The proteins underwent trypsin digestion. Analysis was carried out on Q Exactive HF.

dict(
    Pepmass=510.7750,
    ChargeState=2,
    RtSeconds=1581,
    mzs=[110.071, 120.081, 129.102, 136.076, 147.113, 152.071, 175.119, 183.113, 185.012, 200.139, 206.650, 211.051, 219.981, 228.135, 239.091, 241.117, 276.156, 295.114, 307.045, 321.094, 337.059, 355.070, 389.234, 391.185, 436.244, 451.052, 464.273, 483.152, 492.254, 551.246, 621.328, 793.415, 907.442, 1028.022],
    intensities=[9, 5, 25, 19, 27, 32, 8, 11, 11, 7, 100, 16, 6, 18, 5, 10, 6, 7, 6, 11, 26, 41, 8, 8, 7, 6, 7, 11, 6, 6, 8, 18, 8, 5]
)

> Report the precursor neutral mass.
The expression (m/z − 1.00728) × 2 evaluates to 1019.535 Da.

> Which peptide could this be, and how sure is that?
1. INATTMLEK, probability 0.99

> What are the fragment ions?
y1-H2O at 129.102; y1 at 147.113; a2 at 200.139; b2 at 228.135; y2 at 276.156; y3 at 389.234; y5 at 621.328; y7 at 793.415; y8 at 907.442

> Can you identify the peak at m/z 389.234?
m/z 389.234: y3, the last 3 residues (LEK), charge 1+.

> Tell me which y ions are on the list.
y1, y2, y3, y5, y7 and y8.